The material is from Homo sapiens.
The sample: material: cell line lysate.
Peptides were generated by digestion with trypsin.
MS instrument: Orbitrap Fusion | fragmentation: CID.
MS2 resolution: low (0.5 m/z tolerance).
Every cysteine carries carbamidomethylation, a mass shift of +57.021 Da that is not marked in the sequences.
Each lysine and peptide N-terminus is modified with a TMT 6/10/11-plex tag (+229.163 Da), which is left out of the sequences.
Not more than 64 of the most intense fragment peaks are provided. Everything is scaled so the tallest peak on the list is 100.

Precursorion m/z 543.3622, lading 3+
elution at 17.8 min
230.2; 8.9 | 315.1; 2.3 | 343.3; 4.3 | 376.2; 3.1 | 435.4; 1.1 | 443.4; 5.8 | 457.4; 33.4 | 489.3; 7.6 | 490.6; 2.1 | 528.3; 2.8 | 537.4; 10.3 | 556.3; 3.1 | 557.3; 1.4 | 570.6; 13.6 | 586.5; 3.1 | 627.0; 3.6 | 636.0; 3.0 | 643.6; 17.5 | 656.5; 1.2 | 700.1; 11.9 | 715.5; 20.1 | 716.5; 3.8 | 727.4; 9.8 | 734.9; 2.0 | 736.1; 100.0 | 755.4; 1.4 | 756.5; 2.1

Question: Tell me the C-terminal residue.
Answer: The residue is lysine (K).

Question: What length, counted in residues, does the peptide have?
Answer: The peptide is 8 residues long.

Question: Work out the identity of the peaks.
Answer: {"y1": 376.2, "y2": 489.3, "y4": 715.5, "y6²⁺": 586.5, "y7²⁺": 643.6, "b1": 343.3, "b3": 556.3, "b4²⁺": 457.4, "b6²⁺": 570.6, "b7²⁺": 627.0, "a1": 315.1, "b3 M+1": 557.3, "y4 M+1": 716.5}

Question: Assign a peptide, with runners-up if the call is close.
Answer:
1. INVKPELK (0.99)